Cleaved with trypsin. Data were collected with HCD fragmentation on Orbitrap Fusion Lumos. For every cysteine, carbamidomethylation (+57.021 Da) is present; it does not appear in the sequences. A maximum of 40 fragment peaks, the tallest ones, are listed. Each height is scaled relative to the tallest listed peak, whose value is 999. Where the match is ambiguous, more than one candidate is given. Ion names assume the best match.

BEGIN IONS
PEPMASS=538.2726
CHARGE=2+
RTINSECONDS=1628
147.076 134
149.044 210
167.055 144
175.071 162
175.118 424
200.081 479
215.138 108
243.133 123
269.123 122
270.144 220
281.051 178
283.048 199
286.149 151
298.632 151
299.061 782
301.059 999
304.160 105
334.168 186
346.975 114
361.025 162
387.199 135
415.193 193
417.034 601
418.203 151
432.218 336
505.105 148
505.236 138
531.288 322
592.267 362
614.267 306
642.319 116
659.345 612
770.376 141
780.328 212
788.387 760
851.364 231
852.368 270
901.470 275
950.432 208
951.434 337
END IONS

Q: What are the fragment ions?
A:
| m/z | ion |
|---|---|
| 175.12 | y1 |
| 304.16 | y2 |
| 432.22 | y3 |
| 531.29 | y4 |
| 659.35 | y5 |
| 788.39 | y6 |
| 901.47 | y7 |
| 175.07 | b2 |
| 286.15 | y2-H2O |
| 415.19 | y3-NH3 |
| 642.32 | y5-NH3 |
| 770.38 | y6-H2O |
| 270.14 | b3-H2O |
| 147.08 | a2 |

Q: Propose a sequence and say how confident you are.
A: SSLEQVQER 99%

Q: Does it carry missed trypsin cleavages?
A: It has none.

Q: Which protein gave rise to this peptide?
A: U1-type domain-containing protein (C24_LOCUS11720, A0A5S9XA42), residues 120 to 128; number of other genes with the same peptide: 4.

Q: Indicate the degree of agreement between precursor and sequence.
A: Theoretical m/z = 538.2726, thus error = +0.1 ppm.